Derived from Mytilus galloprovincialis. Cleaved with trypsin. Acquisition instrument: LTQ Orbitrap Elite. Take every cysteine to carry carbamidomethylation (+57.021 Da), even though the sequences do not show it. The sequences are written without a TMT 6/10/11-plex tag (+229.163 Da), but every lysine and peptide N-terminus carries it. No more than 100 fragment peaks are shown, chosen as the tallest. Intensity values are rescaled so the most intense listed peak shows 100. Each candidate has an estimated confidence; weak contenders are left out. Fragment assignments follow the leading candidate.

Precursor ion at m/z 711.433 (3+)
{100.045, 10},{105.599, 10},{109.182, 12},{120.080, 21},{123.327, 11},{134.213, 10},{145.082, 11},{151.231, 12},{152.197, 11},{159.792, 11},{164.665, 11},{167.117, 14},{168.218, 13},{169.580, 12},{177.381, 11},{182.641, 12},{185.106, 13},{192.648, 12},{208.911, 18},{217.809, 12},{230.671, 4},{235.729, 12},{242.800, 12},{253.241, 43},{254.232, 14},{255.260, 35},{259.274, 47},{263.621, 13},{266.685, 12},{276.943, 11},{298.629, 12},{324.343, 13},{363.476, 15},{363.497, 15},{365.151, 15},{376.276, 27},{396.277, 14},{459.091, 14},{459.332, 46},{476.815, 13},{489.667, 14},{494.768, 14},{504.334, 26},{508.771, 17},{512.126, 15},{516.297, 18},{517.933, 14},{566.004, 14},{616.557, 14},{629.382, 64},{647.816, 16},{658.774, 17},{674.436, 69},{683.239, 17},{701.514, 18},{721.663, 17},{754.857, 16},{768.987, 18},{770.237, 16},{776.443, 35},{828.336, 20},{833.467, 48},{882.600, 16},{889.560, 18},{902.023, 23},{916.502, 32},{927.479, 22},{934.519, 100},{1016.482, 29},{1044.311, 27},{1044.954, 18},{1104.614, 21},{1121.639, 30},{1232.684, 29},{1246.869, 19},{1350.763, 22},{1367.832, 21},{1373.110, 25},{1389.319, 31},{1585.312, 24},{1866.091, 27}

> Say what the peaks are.
120.080,imm F
376.276,y1
504.334,y2
516.297,b3
629.382,b4
674.436,y4
776.443,b5
833.467,b6
916.502,b7-H2O
934.519,b7
1104.614,b9
1232.684,b10

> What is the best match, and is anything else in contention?
TQGIFGTIGQLLGLQK, almost certain

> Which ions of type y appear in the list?
y1, y2 and y4.

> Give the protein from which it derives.
Cytochrome b-c1 complex subunit 7 (MGAL_10B088253, A0A8B6FTK6), residues 163 to 178.

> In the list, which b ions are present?
b3, b4, b5, b6, b7, b9 and b10.

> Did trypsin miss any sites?
No missed cleavages.